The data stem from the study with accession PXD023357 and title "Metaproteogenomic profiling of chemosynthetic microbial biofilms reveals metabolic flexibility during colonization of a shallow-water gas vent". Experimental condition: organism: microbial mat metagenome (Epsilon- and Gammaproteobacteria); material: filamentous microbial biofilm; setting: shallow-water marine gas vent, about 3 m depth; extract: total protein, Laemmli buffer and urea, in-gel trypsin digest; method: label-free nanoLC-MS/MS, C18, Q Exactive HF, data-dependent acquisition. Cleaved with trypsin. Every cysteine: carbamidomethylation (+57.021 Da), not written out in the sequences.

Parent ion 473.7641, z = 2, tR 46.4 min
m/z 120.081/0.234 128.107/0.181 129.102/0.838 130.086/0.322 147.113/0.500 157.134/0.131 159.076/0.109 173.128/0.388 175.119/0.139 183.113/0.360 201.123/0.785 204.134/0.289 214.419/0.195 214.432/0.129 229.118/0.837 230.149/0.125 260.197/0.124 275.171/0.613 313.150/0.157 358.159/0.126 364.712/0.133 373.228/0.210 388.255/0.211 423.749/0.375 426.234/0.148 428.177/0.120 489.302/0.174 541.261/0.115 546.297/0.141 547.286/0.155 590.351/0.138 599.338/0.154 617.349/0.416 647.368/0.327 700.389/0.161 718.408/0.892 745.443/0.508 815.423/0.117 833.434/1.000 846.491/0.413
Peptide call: IDAGTTIAGK, 0.99
Mass error: +0.6 ppm
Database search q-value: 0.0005
Order taken from the database: none
Identified fragments: 129.102: y1-H2O | 130.086: y1-NH3 | 147.113: y1 | 159.076: GT internal | 201.123: a2 | 204.134: y2 | 229.118: b2 | 275.171: y3 | 388.255: y4 | 489.302: y5 | 541.261: b6-H2O | 590.351: y6 | 647.368: y7 | 718.408: y8 | 815.423: y9-H2O | 833.434: y9